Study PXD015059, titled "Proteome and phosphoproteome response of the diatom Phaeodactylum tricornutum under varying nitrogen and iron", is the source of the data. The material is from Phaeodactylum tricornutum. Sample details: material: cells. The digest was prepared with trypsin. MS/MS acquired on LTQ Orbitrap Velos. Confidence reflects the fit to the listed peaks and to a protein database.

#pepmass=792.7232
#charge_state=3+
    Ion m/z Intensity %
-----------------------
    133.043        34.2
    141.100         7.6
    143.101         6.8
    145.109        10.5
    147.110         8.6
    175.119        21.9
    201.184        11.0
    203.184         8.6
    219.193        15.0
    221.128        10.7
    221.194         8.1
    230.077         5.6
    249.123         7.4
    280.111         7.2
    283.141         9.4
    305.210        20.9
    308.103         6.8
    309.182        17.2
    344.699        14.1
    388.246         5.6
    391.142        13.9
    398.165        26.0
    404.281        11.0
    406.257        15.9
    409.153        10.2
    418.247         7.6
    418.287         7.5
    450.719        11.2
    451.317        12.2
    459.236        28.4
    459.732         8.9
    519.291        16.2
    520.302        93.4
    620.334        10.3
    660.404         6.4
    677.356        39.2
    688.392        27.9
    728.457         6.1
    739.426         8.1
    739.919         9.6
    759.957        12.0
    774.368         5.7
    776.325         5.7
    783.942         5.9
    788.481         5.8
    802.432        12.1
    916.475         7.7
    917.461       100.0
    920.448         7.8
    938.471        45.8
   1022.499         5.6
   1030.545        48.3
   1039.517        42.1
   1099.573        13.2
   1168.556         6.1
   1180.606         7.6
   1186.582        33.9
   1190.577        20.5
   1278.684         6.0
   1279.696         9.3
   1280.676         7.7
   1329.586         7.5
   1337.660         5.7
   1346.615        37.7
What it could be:
* (+304.21)-TNPANDIC(+57.02)FTFNGTTSGVR, probability 0.99
Precursor error: -0.2 ppm
Explained intensity: 69%
Backbone bonds with an ion: 13 of 18
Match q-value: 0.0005
From protein: phosphoserine transaminase (PTTT1_LOCUS269, A0A8J9WZU8)
Protein's organism: Phaeodactylum tricornutum
Measured neutral mass: 2375.148 Da
Fragment ions: 175.119: y1 +R, 519.291: y5, 620.334: y6 +T, 677.356: y7 +G, 938.471: y9 +FN, 1039.517: y10 +T, 1186.582: y11 +F, 1346.615: y12 +C(+57.02), 406.257: b1 +(+304.21)-T, 520.302: b2 +N, 688.392: b4 +PA, 802.432: b5 +N, 917.461: b6 +D, 1030.545: b7 +I, 1190.577: b8 +C(+57.02), 1337.660: b9 +F, 774.368: y8-NH3, 920.448: y9-H2O, 1022.499: y10-NH3, 1329.586: y12-NH3, 221.128: int. FT-CO, 230.077: int. ND, 249.123: int. FT, 283.141: int. NPA, 391.142: int. C(+57.02)FT-H2O, 398.165: int. PAND, 409.153: int. C(+57.02)FT, 133.043: imm C(cam), 305.210: whole tag